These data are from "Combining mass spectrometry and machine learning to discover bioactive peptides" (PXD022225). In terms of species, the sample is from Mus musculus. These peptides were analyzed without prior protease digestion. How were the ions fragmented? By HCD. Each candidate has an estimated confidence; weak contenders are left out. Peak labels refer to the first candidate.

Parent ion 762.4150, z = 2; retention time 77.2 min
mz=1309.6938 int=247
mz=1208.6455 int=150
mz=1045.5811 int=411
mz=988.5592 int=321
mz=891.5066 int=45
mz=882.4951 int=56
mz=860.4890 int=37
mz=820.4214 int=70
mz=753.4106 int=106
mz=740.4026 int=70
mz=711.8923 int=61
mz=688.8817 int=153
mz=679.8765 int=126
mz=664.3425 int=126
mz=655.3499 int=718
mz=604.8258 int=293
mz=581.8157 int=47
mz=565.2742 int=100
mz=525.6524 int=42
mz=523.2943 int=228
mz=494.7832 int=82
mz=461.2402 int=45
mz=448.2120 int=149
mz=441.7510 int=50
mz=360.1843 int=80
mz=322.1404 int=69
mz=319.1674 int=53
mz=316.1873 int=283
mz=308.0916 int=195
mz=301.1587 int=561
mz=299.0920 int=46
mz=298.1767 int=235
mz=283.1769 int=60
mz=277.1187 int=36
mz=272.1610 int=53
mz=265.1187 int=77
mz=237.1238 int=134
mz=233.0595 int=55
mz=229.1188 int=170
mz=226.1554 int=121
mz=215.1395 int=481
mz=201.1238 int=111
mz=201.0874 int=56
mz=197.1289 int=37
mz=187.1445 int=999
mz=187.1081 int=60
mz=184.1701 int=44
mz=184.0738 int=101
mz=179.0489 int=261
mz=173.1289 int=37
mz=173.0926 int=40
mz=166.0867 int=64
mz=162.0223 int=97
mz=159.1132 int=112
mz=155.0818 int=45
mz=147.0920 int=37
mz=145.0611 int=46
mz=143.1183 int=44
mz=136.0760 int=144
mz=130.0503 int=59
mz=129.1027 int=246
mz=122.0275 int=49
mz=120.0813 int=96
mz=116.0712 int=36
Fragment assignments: F immonium at 120.0813, Y immonium at 136.0760, int(GP) at 155.0818, y1 at 166.0867, a2 at 187.1445, b2-H2O at 197.1289, b2 at 215.1395, int(PK) at 226.1554, int(TY-CO) at 237.1238, int(TY) at 265.1187, y2-H2O at 277.1187, int(GPK) at 283.1769, b3-H2O at 298.1767, b3 at 316.1873, int(TYG) at 322.1404, b4-H2O at 461.2402, y8²⁺ at 494.7832, y9²⁺ at 523.2943, y4 at 565.2742, y10²⁺ at 604.8258, y11²⁺ at 655.3499, y5 at 664.3425, b12²⁺ at 679.8765, y12²⁺ at 711.8923, precursor-H2O²⁺ at 753.4106, b8 at 860.4890, y7 at 891.5066, y8 at 988.5592, y9 at 1045.5811, y10 at 1208.6455, y11 at 1309.6938
Match: TITYGPKVVRNEF, almost certain
Modifications: none
Elemental formula: C70H110N18O20
Calculated mass: 1522.8144 Da
Precursor mass error: +0.7 ppm
Intensity explained: 65%
Protein match: Fatty acid-binding protein, liver (Fabp1, P12710)
Protein positions: 51-63
Order not shown by the fragments: K7-V8, R10-E12